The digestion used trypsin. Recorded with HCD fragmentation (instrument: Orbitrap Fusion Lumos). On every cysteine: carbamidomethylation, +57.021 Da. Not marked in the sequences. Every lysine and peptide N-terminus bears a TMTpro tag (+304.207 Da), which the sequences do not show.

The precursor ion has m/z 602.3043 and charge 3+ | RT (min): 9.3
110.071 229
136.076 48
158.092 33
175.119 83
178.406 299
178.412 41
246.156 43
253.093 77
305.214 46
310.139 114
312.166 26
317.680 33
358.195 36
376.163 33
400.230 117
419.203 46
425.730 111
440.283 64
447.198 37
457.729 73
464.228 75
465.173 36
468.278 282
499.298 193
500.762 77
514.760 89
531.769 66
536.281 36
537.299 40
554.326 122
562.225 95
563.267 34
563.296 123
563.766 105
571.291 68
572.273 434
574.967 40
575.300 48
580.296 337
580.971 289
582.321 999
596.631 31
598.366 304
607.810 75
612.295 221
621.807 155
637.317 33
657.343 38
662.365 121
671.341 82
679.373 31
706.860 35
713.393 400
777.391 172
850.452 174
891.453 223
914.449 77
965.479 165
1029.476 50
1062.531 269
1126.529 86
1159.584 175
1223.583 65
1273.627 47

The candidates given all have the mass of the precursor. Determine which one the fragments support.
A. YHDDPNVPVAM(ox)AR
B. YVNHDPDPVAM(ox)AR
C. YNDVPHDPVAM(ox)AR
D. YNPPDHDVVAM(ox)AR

Best fit: D
Match counts for b and y ions: 8 for A, 8 for B, 11 for C and 22 for D.

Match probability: 0.99
Peak labels: 175.119 y1; 246.156 y2; 464.228 y4; 563.296 y5; 662.365 y6; 777.391 y7; 914.449 y8; 457.729 y8++; 1029.476 y9; 1126.529 y10; 563.766 y10++; 1223.583 y11; 612.295 y11++; 468.278 b1; 582.321 b2; 679.373 b3; 891.453 b5; 514.760 b6++; 572.273 b7++; 621.807 b8++; 671.341 b9++; 706.860 b10++; 158.092 y1-NH3; 376.163 y3-NH3; 400.230 y4-CH4SO; 447.198 y4-NH3; 499.298 y5-CH4SO; 598.366 y6-CH4SO; 713.393 y7-CH4SO; 850.452 y8-CH4SO; 425.730 y8-CH4SO++; 965.479 y9-CH4SO; 1062.531 y10-CH4SO; 531.769 y10-CH4SO++; 1159.584 y11-CH4SO; 580.296 y11-CH4SO++; 1273.627 y12-CH4SO; 563.267 b7-H2O++; 440.283 a1; 554.326 a2; 580.971 precursor-CH4SO+++; 596.631 precursor-NH3+++; 253.093 internal DH; 310.139 internal PPD; 465.173 internal PDHD; 562.225 internal PPDHD; 110.071 imm. H; 136.076 imm. Y; 305.214 intact tag